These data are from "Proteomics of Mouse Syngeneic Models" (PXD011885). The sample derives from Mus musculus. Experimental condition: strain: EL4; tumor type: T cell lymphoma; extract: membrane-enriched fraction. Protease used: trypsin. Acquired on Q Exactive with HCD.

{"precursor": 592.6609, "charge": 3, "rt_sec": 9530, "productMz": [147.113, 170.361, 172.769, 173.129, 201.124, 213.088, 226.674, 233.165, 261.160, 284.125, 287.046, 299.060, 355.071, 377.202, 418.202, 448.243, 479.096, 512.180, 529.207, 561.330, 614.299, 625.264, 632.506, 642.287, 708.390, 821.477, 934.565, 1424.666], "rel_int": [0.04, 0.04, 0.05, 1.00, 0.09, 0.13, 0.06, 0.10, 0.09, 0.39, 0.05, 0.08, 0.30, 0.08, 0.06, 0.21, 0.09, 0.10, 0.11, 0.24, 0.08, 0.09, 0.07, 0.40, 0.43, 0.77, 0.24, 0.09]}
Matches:
#1 SIPDAMNLILFLATEK (99%)
Formula: C81H134N18O24S | Monoisotopic mass: 1774.9539 Da | Cleavages seen: 8 of 15 | Protein: Leucine-rich PPR motif-containing protein, mitochondrial (Lrpprc, Q6PB66) | Protein positions: 333-348 | Measured neutral mass: 1774.961 Da
Labelled peaks: {"147.113": "y1", "377.202": "y3", "448.243": "y4", "561.330": "y5", "708.390": "y6", "821.477": "y7", "934.565": "y8", "201.124": "b2", "173.129": "a2", "213.088": "PD internal", "233.165": "LF-CO internal", "261.160": "LF internal", "284.125": "PDA internal", "529.207": "PDAMN internal"}